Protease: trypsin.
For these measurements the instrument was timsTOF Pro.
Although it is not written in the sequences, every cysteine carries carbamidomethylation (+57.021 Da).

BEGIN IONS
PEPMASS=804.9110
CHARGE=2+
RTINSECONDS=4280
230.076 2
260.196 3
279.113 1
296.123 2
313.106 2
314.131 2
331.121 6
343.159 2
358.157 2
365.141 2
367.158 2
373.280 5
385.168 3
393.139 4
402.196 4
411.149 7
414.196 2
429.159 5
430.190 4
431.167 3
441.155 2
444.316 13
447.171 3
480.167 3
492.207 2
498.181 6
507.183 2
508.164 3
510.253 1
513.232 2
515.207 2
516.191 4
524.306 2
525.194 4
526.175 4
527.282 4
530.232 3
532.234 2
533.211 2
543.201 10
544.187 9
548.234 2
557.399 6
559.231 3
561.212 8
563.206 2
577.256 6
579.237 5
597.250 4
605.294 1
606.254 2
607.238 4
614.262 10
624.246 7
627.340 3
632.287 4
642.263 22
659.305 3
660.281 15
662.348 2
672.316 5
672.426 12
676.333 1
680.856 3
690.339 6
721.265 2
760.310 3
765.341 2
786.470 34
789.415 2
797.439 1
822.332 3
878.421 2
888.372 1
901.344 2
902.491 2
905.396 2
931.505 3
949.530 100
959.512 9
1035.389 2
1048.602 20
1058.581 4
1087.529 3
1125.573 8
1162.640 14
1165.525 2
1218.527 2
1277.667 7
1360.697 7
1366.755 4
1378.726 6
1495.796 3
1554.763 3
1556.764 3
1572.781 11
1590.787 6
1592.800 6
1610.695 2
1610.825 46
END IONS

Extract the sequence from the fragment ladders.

The uncharged mass of the precursor at m/z 804.9110 (2+) is 1607.807 Da.

y series, reading in from the C-terminus, initial value water plus a proton (19.018):
y2 260.196: +241.178 = possibly K + L/I
y3 373.280: +113.084 = L/I
y4 444.316: +71.036 = A
y5 557.399: +113.083 = L/I
y6 672.426: +115.027 = D
y7 786.470: +114.044 = N
y8 949.530: +163.060 = Y
y9 1048.602: +99.072 = V
y10 1162.640: +114.038 = N
y11 1277.667: +115.027 = D
y12 1378.726: +101.059 = T
Last y ion to whole peptide (MH+): 230.09 = possibly E + T

b-ion series, N-terminus onward, starting at 1.007 (a proton):
b(n) 447.171: +446.164 = a gap, left open
b(n) 561.212: +114.041 = N
b(n) 660.281: +99.069 = V

That gives [230.09]TDNVYNDLAL[241.178]; these steps do not settle the rest. Each L may be isoleucine.

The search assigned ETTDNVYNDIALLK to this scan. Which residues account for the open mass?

Gap 230.09 -> ET (230.090)
Gap 241.178 -> LK (241.179)
Its calculated mass is 1607.804 Da, and the precursor gives 1607.807.

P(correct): 99%
Peak assignments: 949.530 = y(8); 786.470 = y(7); 1048.602 = y(9); 660.281 = b(6); 1162.640 = y(10); 444.316 = y(4); 672.426 = y(6); 543.201 = b(5)-H2O; 544.187 = b(5)-NH3; 561.212 = b(5); 1277.667 = y(11); 1360.697 = y(12)-H2O; 557.399 = y(5); 1378.726 = y(12); 331.121 = internal TDN; 373.280 = y(3); 429.159 = b(4)-H2O; 430.190 = internal TDNV; 393.139 = internal YND; 632.287 = a(6); 680.856 = y(12)-H2O^2+; 447.171 = b(4); 260.196 = y(2); 492.207 = internal DNVY; 314.131 = b(3)-H2O; 414.196 = internal NDIA; 1035.389 = b(9)-NH3; 1218.527 = b(11)-H2O; 343.159 = internal NDI; 230.076 = internal DN